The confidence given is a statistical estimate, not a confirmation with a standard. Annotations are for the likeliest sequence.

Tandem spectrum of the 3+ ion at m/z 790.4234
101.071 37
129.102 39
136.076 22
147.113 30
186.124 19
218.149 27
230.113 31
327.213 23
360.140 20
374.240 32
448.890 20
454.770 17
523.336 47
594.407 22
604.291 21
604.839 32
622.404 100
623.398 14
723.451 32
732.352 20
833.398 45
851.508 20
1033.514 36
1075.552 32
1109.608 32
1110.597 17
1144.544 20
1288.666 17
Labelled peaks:
- y1, 147.113
- y2, 218.149
- y4, 374.240
- y6, 604.291
- y7, 732.352
- y8, 833.398
- y10, 1033.514
- b2, 327.213
- b4, 523.336
- b5, 622.404
- b6, 723.451
- b7, 851.508
- b8^2, 454.770
- b10, 1109.608
- b11^2, 604.839
- y1-H2O, 129.102
- y11-NH3, 1144.544
- a5, 594.407
- int TQ, 230.113
- Imm-Q, 101.071
Peptide: (cam)-RIPVVTQGSNVQSLTQDDGVAK (leaning)
Neutral mass: 2368.248 Da

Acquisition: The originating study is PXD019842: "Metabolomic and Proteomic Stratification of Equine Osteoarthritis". The biological material was derived from Equus caballus. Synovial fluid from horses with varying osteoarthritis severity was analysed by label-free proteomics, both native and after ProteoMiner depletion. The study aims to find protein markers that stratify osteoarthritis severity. Recorded for this sample: material: synovial fluid; extract: ProteoMiner depleted. The proteins were cleaved with trypsin. Instrument = Q Exactive.